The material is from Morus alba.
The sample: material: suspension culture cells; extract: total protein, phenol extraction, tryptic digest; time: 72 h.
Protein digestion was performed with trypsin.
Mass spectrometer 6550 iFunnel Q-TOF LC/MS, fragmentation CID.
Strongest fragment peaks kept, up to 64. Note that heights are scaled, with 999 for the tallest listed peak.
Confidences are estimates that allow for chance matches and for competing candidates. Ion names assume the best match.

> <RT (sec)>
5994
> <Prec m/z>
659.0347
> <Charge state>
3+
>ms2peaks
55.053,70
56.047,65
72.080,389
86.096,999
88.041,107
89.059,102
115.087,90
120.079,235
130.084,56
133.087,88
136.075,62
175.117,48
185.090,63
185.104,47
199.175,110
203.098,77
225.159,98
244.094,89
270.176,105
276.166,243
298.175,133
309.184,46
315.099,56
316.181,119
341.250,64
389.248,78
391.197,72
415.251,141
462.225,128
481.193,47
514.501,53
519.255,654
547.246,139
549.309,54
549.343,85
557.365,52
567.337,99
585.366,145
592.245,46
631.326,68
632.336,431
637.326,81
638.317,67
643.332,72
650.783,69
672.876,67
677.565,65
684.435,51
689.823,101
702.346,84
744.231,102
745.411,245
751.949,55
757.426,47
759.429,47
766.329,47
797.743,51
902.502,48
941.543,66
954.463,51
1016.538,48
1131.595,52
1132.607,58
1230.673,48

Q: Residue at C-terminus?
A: R, arginine.

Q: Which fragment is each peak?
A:
| m/z | ion |
|---|---|
| 175.117 | y1 |
| 276.166 | y2 |
| 391.197 | y3 |
| 462.225 | y4 |
| 519.255 | y5 |
| 632.336 | y6 |
| 745.411 | y7 |
| 1016.538 | y10 |
| 316.181 | b3 |
| 415.251 | b4 |
| 585.366 | b6 |
| 684.435 | b7 |
| 1131.595 | b11 |
| 1230.673 | b12 |
| 637.326 | y12-H2O^2 |
| 185.090 | b2-H2O |
| 298.175 | b3-H2O |
| 941.543 | b9-H2O |
| 557.365 | a6 |
| 244.094 | internal QD |
| 72.080 | immonium V |
| 86.096 | immonium L/I |
| 120.079 | immonium F |
| 1132.607 | b11 iso1 |

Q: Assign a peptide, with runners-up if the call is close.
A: TTIVGLVFQDGVILGADTR (0.99)

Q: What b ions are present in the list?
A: b3, b4, b6, b7, b11 and b12.

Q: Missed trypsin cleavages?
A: The peptide contains none.

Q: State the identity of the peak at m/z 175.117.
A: Ion: y1. m/z: 175.117. Corresponds to the last residue (R), charge 1+.

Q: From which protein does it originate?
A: Proteasome subunit beta (L484_017699, W9SWZ3, Morus notabilis), residues 40 to 58.